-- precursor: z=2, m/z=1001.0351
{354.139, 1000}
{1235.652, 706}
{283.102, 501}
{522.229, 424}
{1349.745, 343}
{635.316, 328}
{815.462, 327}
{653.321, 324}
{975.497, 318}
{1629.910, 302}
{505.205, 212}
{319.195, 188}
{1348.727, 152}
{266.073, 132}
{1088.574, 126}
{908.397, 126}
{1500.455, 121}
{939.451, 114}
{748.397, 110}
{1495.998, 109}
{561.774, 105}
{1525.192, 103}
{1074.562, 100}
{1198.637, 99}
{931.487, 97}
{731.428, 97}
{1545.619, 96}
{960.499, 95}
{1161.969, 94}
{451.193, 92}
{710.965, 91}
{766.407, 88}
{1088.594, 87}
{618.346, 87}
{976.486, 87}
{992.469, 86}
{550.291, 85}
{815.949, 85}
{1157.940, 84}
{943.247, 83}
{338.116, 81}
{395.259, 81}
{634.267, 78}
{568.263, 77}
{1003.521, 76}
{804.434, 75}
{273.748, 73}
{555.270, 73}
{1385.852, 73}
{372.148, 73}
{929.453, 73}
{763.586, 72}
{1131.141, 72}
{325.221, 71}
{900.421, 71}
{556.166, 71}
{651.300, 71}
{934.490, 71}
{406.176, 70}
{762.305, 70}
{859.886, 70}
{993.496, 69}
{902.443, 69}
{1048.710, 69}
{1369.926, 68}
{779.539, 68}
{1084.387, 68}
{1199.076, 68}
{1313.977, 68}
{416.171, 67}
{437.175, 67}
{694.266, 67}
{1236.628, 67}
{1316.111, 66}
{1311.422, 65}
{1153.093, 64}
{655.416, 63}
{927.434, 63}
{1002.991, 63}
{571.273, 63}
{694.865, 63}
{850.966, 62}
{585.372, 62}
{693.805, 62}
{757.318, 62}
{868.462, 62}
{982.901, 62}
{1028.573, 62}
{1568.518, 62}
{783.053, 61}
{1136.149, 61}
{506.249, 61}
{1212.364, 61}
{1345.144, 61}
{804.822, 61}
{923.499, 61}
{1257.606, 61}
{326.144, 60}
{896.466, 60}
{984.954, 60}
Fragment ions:
y3 319.195
y6 618.346
y7 731.428
y9 975.497
y10 1088.574
y11 1235.652
y12 1348.727
y15 1629.910
y15^2+ 815.462
y16^2+ 850.966
b3 372.148
b6 653.321
b7 766.407
b2-18 283.102
b3-18 354.139
b4-18 451.193
b5-18 522.229
b6-18 635.316
b7-18 748.397
b8-17 896.466
internal-PAIIFI 655.416
Proposed peptide: E(cam)NAPAIIFIDEIDAIATK
Chance of being right: 0.45
Not ruled out: (cam)-ENAPAIIFIDEIDAIATK (prob. 0.10)

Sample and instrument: Taxonomy: Homo sapiens. The sample: strain: FreeStyle 293-F; material: cells; treatment: glucagon (1-29); dose: 1 µM; time: 10 min. Enzyme: trypsin.